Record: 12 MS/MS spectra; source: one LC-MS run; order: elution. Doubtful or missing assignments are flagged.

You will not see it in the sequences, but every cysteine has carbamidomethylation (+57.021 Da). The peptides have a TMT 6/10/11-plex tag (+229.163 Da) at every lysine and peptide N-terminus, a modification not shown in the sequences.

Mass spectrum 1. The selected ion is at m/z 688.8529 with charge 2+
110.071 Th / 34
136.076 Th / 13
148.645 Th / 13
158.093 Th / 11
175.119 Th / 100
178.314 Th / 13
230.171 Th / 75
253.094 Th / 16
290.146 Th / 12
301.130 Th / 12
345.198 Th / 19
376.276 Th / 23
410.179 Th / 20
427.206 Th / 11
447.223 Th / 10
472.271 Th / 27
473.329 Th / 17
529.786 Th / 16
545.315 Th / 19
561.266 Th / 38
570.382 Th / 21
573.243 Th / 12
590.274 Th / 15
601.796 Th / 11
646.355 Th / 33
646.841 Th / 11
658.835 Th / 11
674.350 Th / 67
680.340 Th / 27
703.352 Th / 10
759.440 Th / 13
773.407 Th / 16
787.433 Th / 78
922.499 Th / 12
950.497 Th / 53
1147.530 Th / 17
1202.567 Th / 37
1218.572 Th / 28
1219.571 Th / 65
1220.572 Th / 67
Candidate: GCNLLYHDR
Certainty: 99%
Identified fragments:
ion	m/z
y1	175.119
y2	290.146
y3	427.206
y4	590.274
y5	703.352
b2	447.223
b3	561.266
b4	674.350
b5	787.433
b6	950.497
b8(2+)	601.796
y1-17	158.093
y3-17	410.179
y4-17	573.243
a4	646.355
a5	759.440
a6	922.499
p-17(2+)	680.340
int HD	253.094
int YH	301.130
imm H	110.071
imm Y	136.076
cleaved tag	230.171

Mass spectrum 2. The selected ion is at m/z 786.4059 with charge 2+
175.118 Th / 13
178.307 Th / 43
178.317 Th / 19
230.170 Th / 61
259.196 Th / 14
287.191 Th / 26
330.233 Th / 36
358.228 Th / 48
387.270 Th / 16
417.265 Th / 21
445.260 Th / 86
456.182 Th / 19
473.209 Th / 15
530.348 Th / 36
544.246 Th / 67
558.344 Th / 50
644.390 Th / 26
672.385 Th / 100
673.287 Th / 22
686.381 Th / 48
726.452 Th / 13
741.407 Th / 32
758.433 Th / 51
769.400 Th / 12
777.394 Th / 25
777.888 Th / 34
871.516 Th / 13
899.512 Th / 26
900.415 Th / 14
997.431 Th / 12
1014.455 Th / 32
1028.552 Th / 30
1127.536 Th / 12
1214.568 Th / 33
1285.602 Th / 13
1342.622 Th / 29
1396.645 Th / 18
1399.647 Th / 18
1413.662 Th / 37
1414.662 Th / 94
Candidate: GASINNLEAGSD[-18.0106]GR
Certainty: 60%
Alternatives: GASINNLEAGS[-18.0106]DGR 30%
Localization is not certain.
Identified fragments (best match):
ion	m/z
y1	175.118
y5	473.209
y6	544.246
y7	673.287
y9	900.415
y10	1014.455
y11	1127.536
y12	1214.568
y13	1285.602
b1	287.191
b2	358.228
b3	445.260
b4	558.344
b5	672.385
b7	899.512
b8	1028.552
y5-17	456.182
y10-17	997.431
b6-17	769.400
a1	259.196
a2	330.233
a3	417.265
a4	530.348
a5	644.390
a7	871.516
p-18(2+)	777.394
p-17(2+)	777.888
cleaved tag	230.170

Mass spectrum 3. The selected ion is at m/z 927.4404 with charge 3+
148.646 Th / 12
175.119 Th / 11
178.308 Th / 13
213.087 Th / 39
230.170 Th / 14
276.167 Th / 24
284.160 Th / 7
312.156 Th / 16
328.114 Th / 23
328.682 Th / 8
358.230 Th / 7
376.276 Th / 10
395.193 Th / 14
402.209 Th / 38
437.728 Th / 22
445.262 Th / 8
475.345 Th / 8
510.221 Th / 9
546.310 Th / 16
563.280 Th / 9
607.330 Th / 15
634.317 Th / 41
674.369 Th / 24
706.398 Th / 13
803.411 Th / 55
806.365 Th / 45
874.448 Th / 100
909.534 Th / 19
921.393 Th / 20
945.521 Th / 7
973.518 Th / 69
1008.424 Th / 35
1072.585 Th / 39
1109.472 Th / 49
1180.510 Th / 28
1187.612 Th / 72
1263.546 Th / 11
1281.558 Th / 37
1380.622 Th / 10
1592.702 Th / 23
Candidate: QSTQEAVVDPDVTATSN[+0.9840]GDASAETR with an M+1 precursor
Certainty: 90%
Identified fragments:
ion	m/z
y1	175.119
y2	276.167
y5	563.280
y6	634.317
y8	806.365
y9	921.393
y10	1008.424
y11	1109.472
y12	1180.510
y13	1281.558
y14	1380.622
y16	1592.702
b1	358.230
b2	445.262
b3	546.310
b4	674.369
b5	803.411
b6	874.448
b7	973.518
b8	1072.585
b9	1187.612
y13-18	1263.546
a7	945.521
int DP	213.087
int VDP	312.156
int DPD	328.114
cleaved tag	230.170

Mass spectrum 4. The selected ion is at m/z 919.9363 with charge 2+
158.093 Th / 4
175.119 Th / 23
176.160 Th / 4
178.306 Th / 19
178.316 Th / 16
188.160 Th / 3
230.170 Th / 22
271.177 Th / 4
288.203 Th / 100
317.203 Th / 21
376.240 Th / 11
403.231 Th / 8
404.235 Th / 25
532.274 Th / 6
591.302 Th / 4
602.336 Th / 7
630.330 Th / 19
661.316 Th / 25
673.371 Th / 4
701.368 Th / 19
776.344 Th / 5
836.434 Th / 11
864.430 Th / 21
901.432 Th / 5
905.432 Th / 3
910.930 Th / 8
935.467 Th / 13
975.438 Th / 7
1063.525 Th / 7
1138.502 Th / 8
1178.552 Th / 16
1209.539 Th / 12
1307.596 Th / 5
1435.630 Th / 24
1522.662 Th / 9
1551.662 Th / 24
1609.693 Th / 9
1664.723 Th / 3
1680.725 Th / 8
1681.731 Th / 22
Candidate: SSPEAYAQDEEDLR
Certainty: 99%
Identified fragments:
ion	m/z
y1	175.119
y2	288.203
y3	403.231
y4	532.274
y5	661.316
y6	776.344
y8	975.438
y9	1138.502
y10	1209.539
y12	1435.630
y13	1522.662
b1	317.203
b2	404.235
b4	630.330
b5	701.368
b6	864.430
b7	935.467
b8	1063.525
b9	1178.552
b10	1307.596
b12	1551.662
y1-17	158.093
y2-17	271.177
a2	376.240
a4	602.336
a5	673.371
a6	836.434
p-18(2+)	910.930
cleaved tag	230.170

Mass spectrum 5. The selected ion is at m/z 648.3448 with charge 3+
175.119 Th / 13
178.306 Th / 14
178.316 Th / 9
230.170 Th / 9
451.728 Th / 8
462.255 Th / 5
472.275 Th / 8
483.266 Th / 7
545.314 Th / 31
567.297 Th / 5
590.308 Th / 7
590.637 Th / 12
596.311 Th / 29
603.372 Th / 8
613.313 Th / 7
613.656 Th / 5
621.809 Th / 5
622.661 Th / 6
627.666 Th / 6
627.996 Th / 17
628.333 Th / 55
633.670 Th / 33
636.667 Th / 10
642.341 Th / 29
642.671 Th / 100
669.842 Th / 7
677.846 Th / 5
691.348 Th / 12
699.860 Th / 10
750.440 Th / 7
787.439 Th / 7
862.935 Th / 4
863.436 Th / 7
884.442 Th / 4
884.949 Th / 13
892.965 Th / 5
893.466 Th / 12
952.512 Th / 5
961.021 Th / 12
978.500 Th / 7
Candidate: no confident match

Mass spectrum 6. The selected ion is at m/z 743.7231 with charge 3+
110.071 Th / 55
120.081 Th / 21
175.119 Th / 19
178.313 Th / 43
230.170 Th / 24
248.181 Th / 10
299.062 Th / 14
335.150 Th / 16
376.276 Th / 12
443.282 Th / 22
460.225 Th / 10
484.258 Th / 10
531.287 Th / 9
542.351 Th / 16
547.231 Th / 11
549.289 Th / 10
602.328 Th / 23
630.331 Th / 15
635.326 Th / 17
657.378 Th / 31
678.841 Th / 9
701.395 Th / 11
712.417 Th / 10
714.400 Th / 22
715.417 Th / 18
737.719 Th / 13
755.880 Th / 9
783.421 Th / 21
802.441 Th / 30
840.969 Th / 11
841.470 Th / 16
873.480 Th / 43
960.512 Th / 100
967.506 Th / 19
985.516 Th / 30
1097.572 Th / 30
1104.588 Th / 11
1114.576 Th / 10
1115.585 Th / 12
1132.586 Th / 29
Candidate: NVVDGS[-18.0106]TTFHSATVAAVGER
Certainty: 55%
Alternatives: NVVDGSTT[-18.0106]FHSATVAAVGER 15%; NVVDGST[-18.0106]TFHSATVAAVGER 15%
Localization is not certain.
Identified fragments (best match):
ion	m/z
y1	175.119
y5	531.287
y6	602.328
y7	701.395
y8	802.441
y9	873.480
y10	960.512
y11	1097.572
y11(2+)	549.289
b2	443.282
b3	542.351
b4	657.378
b5	714.400
b6	783.421
b8	985.516
b9	1132.586
b10(2+)	635.326
b11(2+)	678.841
b8-18	967.506
b9-18	1114.576
b13-18(2+)	755.880
a9	1104.588
p-18(3+)	737.719
imm H	110.071
imm F	120.081
cleaved tag	230.170
b9-18 isotope	1115.585

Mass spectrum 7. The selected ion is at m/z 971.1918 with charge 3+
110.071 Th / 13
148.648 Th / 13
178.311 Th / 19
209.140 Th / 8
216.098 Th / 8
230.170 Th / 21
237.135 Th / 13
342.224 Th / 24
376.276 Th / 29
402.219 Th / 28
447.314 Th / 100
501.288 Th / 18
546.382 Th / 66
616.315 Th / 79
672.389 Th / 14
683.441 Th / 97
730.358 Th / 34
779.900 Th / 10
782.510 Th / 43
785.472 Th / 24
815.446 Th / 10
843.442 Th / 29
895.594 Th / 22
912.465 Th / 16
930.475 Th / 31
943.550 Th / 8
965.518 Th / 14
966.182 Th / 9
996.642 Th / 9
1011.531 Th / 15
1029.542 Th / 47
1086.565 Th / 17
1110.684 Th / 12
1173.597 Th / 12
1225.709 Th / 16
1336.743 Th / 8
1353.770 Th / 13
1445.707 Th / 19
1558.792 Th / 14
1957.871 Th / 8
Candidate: GDVN[+0.9840]NISVGSGTNIQDNTLVHVAK
Certainty: 98%
Identified fragments:
ion	m/z
y1	376.276
y2	447.314
y3	546.382
y4	683.441
y4(2+)	342.224
y5	782.510
y6	895.594
y7	996.642
y8	1110.684
y9	1225.709
y10	1353.770
b2	402.219
b3	501.288
b4	616.315
b5	730.358
b6	843.442
b7	930.475
b8	1029.542
b9	1086.565
b10	1173.597
b13	1445.707
b14	1558.792
y10-17	1336.743
b7-18	912.465
b8-18	1011.531
a6	815.446
p-17(3+)	965.518
int VH-28	209.140
int TN	216.098
int VH	237.135
imm H	110.071
cleaved tag	230.170

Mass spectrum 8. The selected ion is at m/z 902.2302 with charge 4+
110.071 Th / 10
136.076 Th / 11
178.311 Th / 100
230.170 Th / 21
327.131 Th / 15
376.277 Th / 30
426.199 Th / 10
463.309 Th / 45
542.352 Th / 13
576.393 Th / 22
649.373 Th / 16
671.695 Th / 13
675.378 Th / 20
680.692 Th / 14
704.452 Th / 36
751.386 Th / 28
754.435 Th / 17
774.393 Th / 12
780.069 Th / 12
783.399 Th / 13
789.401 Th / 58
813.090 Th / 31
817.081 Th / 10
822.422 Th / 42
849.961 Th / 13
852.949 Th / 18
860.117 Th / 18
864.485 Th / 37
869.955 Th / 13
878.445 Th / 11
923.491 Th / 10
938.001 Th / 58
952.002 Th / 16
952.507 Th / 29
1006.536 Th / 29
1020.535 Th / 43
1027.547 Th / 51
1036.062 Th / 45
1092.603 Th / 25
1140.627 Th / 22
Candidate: VVNPDENNKTEFGHPDNVLYCGALSK with an M+1 precursor
Certainty: 85%
Identified fragments:
ion	m/z
y1	376.277
y2	463.309
y3	576.393
y5	704.452
y6	864.485
y7	1027.547
y8	1140.627
b3	542.352
b5	754.435
b11(2+)	849.961
b12(2+)	923.491
b13(2+)	952.002
b14(2+)	1020.535
b14(3+)	680.692
b16(3+)	751.386
b17(3+)	789.401
b18(3+)	822.422
b19(3+)	860.117
int NPD	327.131
int VNPD	426.199
imm H	110.071
imm Y	136.076
cleaved tag	230.170
b13(2+) isotope	952.507

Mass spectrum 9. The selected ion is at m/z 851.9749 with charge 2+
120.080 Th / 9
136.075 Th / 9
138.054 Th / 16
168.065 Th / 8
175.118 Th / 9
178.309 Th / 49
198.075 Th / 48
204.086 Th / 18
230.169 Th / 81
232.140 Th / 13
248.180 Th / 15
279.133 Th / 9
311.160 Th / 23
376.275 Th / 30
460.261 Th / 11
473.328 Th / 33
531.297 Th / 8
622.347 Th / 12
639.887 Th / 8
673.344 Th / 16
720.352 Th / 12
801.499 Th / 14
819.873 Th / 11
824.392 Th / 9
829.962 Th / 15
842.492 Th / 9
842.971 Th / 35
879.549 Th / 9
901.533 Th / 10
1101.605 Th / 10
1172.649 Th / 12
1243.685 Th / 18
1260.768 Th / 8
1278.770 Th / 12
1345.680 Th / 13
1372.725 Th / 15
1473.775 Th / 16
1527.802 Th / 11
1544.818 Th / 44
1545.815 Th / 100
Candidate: TEAAAEIVFSGK and a sodium ion in place of a proton (+21.982 Da), position not fixed by the fragments
Certainty: 90%
Identified fragments:
ion	m/z
y1	376.275
y6	879.549
y8	1101.605
y9	1172.649
y10	1243.685
y10(2+)	622.347
y11	1372.725
b2	460.261
b3	531.297
b6	824.392
p-18(2+)	842.971
imm F	120.080
cleaved tag	230.169

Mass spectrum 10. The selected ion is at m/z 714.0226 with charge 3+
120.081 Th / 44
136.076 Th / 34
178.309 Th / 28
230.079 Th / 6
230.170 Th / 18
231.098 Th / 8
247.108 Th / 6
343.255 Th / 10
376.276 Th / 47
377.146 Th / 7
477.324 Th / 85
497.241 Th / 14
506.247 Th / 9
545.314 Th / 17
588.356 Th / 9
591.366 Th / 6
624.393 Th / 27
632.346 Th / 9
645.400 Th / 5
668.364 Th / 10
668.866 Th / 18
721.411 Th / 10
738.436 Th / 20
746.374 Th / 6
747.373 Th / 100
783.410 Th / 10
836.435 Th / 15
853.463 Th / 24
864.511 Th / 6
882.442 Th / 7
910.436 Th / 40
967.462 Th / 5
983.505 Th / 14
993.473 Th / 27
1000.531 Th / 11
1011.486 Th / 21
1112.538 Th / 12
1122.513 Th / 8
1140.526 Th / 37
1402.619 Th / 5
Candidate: ISDSDYTEFDNFTK
Certainty: 99%
Identified fragments:
ion	m/z
y1	376.276
y2	477.324
y3	624.393
y4	738.436
y5	853.463
y6	1000.531
b1	343.255
b3	545.314
b4	632.346
b5	747.373
b6	910.436
b7	1011.486
b8	1140.526
b10	1402.619
y4-17	721.411
y5-17	836.435
y6-17	983.505
y7-17	1112.538
b7-18	993.473
b8-18	1122.513
a6	882.442
int DN	230.079
int TE	231.098
int FDN	377.146
imm F	120.081
imm Y	136.076
cleaved tag	230.170

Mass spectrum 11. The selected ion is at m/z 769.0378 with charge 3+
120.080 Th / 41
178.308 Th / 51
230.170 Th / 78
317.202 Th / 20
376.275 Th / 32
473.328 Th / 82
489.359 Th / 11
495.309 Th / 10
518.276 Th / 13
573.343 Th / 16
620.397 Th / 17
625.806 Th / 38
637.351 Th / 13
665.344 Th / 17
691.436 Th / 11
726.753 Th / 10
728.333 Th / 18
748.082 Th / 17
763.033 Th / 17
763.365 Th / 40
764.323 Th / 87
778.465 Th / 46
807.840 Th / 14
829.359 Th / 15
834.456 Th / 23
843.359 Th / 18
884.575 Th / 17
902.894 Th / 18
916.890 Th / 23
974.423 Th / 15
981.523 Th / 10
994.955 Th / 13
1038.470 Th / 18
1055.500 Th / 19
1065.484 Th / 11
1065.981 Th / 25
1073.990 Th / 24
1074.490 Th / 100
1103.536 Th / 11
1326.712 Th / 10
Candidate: SSNFFNEFGMDSAFPK with a sodium ion in place of a proton (+21.982 Da); the site is not settled
Certainty: 90%
Identified fragments:
ion	m/z
y1	376.275
y2	473.328
y3	620.397
y4	691.436
y5	778.465
y8	1103.536
y9(2+)	625.806
y15(2+)	994.955
b1	317.202
b3	518.276
b4	665.344
b7	1055.500
b7-17	1038.470
a4	637.351
p-18(3+)	763.033
p-17(3+)	763.365
imm F	120.080
cleaved tag	230.170

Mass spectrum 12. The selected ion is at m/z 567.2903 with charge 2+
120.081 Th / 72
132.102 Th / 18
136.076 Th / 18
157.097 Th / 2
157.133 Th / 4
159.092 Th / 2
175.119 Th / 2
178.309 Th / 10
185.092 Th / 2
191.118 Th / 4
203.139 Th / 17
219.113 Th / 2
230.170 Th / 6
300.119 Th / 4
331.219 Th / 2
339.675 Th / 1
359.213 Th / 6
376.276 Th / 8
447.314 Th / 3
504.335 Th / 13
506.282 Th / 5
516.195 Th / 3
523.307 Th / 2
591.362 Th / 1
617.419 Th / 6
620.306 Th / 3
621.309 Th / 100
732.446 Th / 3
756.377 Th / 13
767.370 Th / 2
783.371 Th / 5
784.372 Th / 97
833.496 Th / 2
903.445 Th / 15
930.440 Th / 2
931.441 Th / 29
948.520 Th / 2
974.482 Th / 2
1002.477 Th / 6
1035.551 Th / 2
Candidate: EFDYFAL
Certainty: 98%
Identified fragments:
ion	m/z
y1	132.102
y2	203.139
b1	359.213
b2	506.282
b3	621.309
b4	784.372
b5	931.441
b6	1002.477
a1	331.219
a4	756.377
a5	903.445
a6	974.482
int FA-28	191.118
int FA	219.113
imm F	120.081
imm Y	136.076
cleaved tag	230.170

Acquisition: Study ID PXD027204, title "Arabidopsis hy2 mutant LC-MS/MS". The sample derives from Arabidopsis thaliana. The study asks how the phytochromobilin synthase gene HY2 takes part in the salt stress response of Arabidopsis. Seedlings of wild type (Col-4) and the hy2 mutant were treated with 200 mM NaCl or water (mock) for 5 h. Proteins were compared by TMT6-labelled quantitative proteomics with peptide pre-fractionation. Seedlings lysed in urea/SDS buffer, FASP digestion, TMT6 labelling, offline pre-fractionation on Ultimate 3000, nano-LC-MS/MS on Orbitrap Fusion Lumos with EASY-nLC; Proteome Discoverer 2.1 and Scaffold Q+. Sample conditions: strain: Col-4; material: seedlings; genotype: wild type; medium: half-strength Murashige and Skoog, 1% sucrose, agar; fraction: 5. Proteolysis: trypsin. The measurements used Orbitrap Fusion Lumos as the mass spectrometer and HCD for fragmentation.